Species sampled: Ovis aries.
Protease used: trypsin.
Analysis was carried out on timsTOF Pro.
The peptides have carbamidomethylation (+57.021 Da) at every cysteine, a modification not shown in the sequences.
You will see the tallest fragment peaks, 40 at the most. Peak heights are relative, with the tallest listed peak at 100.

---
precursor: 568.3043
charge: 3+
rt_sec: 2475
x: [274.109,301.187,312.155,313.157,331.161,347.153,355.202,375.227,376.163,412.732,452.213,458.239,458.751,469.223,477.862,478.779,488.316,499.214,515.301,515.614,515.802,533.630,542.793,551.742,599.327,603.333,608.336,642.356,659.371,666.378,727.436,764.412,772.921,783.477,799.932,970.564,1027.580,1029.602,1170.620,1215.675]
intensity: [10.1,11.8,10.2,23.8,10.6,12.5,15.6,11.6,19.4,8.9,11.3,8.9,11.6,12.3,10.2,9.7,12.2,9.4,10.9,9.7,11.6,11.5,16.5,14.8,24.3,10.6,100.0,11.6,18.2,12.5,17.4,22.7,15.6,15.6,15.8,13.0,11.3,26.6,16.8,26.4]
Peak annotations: 375.227 -> y3; 488.316 -> y4; 603.333 -> y5; 1029.602 -> y9; 515.301 -> y9 2+; 1215.675 -> y10; 608.336 -> y10 2+; 772.921 -> y13 2+; 515.614 -> y13 3+; 274.109 -> b3; 599.327 -> y10-H2O 2+; 764.412 -> y13-NH3 2+; 799.932 -> y14-NH3 2+; 458.239 -> internal-TLWG; 515.802 -> y9 2+ iso1
Shortlist:
1. SADTLWGIQKDLKDL - 0.99
Modifications: none | Formula: C76H123N19O25 | Calculated mass: 1701.8938 Da | Precursor error: -1.6 ppm | Share of listed intensity explained: 48% | Cleavages seen: 7 of 14 | Source protein: L-lactate dehydrogenase (JEQ12_014878, A0A6P7DY93) | Position in protein: 320-334 | Species: Ovis aries | Residues the ladder does not order: S1-A2, T4-L5, G7-K10, K13-L15